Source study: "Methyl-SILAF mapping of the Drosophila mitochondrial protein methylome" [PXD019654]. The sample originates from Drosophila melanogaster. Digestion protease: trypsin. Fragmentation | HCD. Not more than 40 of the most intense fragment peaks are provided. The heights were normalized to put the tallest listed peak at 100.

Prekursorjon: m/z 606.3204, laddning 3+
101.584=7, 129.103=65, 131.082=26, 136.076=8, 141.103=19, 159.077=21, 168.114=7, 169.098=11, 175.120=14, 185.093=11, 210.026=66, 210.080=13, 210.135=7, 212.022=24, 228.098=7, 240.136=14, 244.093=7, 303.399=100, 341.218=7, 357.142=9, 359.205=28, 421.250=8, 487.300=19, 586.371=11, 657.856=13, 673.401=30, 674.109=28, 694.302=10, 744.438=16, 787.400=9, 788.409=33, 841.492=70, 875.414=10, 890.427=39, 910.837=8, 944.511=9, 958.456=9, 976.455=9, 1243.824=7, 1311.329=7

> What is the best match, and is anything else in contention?
SASEKPSTSTPASVKPSR - near certain

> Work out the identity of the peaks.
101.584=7 unassigned, 129.103=65 unassigned, 131.082=26 a2, 136.076=8 unassigned, 141.103=19 unassigned, 159.077=21 b2, 168.114=7 unassigned, 169.098=11 unassigned, 175.120=14 y1, 185.093=11 unassigned, 210.026=66 unassigned, 210.080=13 unassigned, 210.135=7 unassigned, 212.022=24 unassigned, 228.098=7 b3-H2O, 240.136=14 unassigned, 244.093=7 unassigned, 303.399=100 unassigned, 341.218=7 unassigned, 357.142=9 b4-H2O, 359.205=28 y3, 421.250=8 y8++, 487.300=19 y4, 586.371=11 y5, 657.856=13 y13++, 673.401=30 y6, 674.109=28 unassigned, 694.302=10 unassigned, 744.438=16 y7, 787.400=9 unassigned, 788.409=33 unassigned, 841.492=70 y8, 875.414=10 b9, 890.427=39 unassigned, 910.837=8 unassigned, 944.511=9 unassigned, 958.456=9 b10-H2O, 976.455=9 b10, 1243.824=7 unassigned, 1311.329=7 unassigned

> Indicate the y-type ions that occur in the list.
y1, y3, y4, y5, y6, y7, y8 and y13.